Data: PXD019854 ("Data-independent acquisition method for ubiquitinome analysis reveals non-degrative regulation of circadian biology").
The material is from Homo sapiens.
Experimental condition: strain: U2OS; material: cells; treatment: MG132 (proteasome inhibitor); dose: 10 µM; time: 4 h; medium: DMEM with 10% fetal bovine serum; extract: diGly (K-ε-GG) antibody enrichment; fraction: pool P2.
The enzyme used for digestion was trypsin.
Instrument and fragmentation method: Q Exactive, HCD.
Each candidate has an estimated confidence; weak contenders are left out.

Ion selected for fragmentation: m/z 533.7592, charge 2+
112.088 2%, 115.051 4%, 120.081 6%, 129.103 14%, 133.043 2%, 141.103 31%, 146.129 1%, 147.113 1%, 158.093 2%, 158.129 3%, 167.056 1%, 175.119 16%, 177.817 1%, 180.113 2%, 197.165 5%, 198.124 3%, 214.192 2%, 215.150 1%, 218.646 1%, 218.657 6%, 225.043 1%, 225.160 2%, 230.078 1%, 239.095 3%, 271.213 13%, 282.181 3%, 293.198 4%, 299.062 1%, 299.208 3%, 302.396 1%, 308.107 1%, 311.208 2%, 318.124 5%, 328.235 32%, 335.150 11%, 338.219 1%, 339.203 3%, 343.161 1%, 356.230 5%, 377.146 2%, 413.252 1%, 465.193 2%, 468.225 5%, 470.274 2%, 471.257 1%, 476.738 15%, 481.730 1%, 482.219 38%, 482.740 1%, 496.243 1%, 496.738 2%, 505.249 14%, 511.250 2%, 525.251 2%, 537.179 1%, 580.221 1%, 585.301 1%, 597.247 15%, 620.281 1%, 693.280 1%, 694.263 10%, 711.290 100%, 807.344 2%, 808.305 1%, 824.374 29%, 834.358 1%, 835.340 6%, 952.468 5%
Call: K(gg)INDFC(cam)R - 99%
Modified residues: a diglycine remnant of ubiquitin on K1 and carbamidomethylation on C6; Formula: C44H71N15O14S; Calculated monoisotopic mass: 1065.5026 Da; Matched intensity: 64%; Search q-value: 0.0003; From protein: Ubiquitin-like modifier-activating enzyme 6 (UBA6, A0AVT1); Position in protein: 169-175; Protein's organism: Homo sapiens; Observed mass: 1065.504 Da
Peak annotations: 112.09 R-NH3 immonium, 120.08 F immonium, 133.04 C(cam) immonium, 158.09 y1-NH3, 175.12 y1, 215.15 a1, 230.08 int(ND), 308.11 int(FC(cam)), 318.12 y2-NH3, 328.24 a2, 335.15 y2, 338.22 b2-H2O, 339.20 b2-NH3, 343.16 int(IND), 356.23 b2, 377.15 int(NDF), 465.19 y3-NH3, 470.27 b3, 482.22 y3, 525.25 precursor-NH3(2+), 537.18 int(NDFC(cam)), 580.22 y4-NH3, 585.30 b4, 597.25 y4, 693.28 y5-H2O, 694.26 y5-NH3, 711.29 y5, 807.34 y6-NH3, 824.37 y6